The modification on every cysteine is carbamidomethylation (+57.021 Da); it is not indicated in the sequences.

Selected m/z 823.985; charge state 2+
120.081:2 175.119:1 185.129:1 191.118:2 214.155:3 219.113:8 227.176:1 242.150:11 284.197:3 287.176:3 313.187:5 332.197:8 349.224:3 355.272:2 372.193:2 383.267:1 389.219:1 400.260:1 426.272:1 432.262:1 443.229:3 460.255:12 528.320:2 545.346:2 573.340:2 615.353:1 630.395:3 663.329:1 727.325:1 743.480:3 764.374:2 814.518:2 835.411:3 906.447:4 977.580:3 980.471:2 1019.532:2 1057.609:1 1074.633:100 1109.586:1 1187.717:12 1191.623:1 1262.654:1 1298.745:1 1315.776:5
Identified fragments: 175.119 y1 +R, 630.395 y6, 743.480 y7 +L, 814.518 y8 +A, 977.580 y9 +Y, 1074.633 y10 +P, 1187.717 y11 +I, 1315.776 y12 +Q, 219.113 b2 +FA, 332.197 b3 +I, 460.255 b4 +Q, 573.340 b5 +I, 1057.609 y10-17, 1298.745 y12-17, 443.229 b4-17, 191.118 a2, 432.262 a4, 545.346 a5, 185.129 AI internal, 214.155 IQ-28 internal, 227.176 II internal, 242.150 IQ internal, 284.197 LGI internal, 313.187 AIQ internal, 426.272 AIQI internal, 615.353 PYALGI internal, 120.081 Imm-F
Peptide: FAIQIPYALGIIATR
Probability: 99%
PTMs: none
Explained intensity: 85%
Precursor neutral mass: 1645.955 Da

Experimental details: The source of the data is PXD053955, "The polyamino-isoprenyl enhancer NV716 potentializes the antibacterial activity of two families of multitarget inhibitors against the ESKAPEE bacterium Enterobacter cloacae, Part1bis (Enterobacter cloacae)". The origin of the sample is Enterobacter cloacae. Sample details: strain: ATCC 23355; material: cell lysate; extract: streptavidin enrichment of click-labelled proteins. The protease used was trypsin. The mass spectrometer was Q Exactive Plus. These are deconvoluted peaks, so an ion of higher charge, the precursor included, can appear at its 1+ m/z.